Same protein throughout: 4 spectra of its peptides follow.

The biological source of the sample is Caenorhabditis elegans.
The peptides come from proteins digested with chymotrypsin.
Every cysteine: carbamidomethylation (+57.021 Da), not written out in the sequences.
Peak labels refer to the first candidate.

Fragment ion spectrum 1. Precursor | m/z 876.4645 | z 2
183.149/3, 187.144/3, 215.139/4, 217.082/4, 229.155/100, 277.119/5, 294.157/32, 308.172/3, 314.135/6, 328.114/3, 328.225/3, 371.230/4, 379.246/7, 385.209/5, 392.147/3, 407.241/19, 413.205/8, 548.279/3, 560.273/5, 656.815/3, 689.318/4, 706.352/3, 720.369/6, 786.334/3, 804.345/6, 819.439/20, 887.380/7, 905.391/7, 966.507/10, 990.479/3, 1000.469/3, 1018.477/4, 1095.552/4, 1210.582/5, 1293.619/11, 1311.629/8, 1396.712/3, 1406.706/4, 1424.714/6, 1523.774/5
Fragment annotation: int. TL-CO = 187.144; int. TL = 215.139; int. TD = 217.082; y2 = 229.155; int. FE = 277.119; b3 = 294.157; int. GHI = 308.172; int. PTD = 314.135; y3 = 328.225; a4 = 379.246; int. FED = 392.147; b4 = 407.241; int. PTDV = 413.205; b10^2 = 548.279; int. PTDVF = 560.273; int. PTDVFE = 689.318; b7 = 720.369; b8 = 819.439; b9 = 966.507; b10 = 1095.552; b11 = 1210.582; b12-H2O = 1293.619; b12 = 1311.629; a13 = 1396.712; b13-H2O = 1406.706; b13 = 1424.714; b14 = 1523.774
Ranking:
1. VGHIPTDVFEDTLVPL (0.99)

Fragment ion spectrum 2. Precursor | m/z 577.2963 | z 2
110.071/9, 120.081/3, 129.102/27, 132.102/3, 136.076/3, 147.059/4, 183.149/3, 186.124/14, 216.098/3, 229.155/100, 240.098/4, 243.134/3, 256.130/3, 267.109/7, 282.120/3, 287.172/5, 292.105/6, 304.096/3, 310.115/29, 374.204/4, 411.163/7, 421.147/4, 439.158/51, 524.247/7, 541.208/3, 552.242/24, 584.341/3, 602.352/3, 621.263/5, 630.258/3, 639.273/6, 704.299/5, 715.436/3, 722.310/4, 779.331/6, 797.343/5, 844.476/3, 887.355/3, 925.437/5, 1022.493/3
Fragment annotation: Imm-H = 110.071; y1 = 132.102; int. GK = 186.124; y2 = 229.155; int. EI = 243.134; int. HE = 267.109; a3 = 282.120; int. TGK = 287.172; b3-H2O = 292.105; b3 = 310.115; int. STGK = 374.204; a4 = 411.163; b4-H2O = 421.147; b4 = 439.158; a5 = 524.247; b5 = 552.242; y6-H2O = 584.341; y6 = 602.352; b6-H2O = 621.263; b6 = 639.273; y7 = 715.436; b7-H2O = 722.310; b8-H2O = 779.331; b8 = 797.343; y8 = 844.476; b9 = 925.437; b10 = 1022.493
Ranking:
1. DGHEISTGKPL (0.99)

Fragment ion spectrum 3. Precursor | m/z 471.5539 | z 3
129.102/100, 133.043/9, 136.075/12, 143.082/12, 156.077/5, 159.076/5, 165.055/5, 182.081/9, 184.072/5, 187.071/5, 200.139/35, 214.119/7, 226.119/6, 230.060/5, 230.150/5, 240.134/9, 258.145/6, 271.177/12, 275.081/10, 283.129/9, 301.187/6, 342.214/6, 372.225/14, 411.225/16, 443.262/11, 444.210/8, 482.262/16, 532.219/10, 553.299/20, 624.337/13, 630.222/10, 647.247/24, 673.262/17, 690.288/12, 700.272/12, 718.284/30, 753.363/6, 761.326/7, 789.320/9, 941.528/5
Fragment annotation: a1 = 133.043; Imm-Y = 136.075; y1 = 182.081; int. AAA = 214.119; int. AAK = 271.177; b2 = 275.081; y2 = 283.129; int. AKT = 301.187; int. AAAK = 342.214; int. AAKT = 372.225; y3 = 411.225; int. KEDA = 444.210; y4 = 482.262; b4 = 532.219; y5 = 553.299; y6 = 624.337; b5-NH3 = 630.222; b5 = 647.247; a6 = 690.288; b6-H2O = 700.272; b6 = 718.284; a7 = 761.326; b7 = 789.320
Ranking:
1. CNKEDAAAAAKTY (0.99)

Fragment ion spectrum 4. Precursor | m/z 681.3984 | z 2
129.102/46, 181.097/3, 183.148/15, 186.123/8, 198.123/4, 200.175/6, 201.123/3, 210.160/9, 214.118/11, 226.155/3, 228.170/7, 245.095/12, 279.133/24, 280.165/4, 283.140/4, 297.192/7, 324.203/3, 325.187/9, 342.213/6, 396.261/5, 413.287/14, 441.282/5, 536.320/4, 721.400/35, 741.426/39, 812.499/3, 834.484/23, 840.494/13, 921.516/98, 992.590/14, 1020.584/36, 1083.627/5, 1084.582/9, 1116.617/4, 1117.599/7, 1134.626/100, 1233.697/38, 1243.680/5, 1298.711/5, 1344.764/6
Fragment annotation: int. VN-CO = 186.123; a2 = 200.175; int. SI = 201.123; b2-H2O = 210.160; int. VN = 214.118; b2 = 228.170; b3-H2O = 324.203; b3-NH3 = 325.187; b3 = 342.213; a4 = 413.287; b4 = 441.282; y4 = 536.320; y6 = 721.400; y7 = 834.484; y8 = 921.516; y9 = 1020.584; b10 = 1083.627; y10-H2O = 1116.617; y10-NH3 = 1117.599; y10 = 1134.626; y11 = 1233.697
Ranking:
1. KVNVSIANTRLF (0.99)

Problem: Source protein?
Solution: RRM domain-containing protein (hrpr-1, Q9NLD1).

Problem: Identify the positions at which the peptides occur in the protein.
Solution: VGHIPTDVFEDTLVPL (204-219), CNKEDAAAAAKTY (249-261), DGHEISTGKPL (262-272), KVNVSIANTRLF (273-284).

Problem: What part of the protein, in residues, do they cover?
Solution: Of 611 residues, they cover 52 (9%).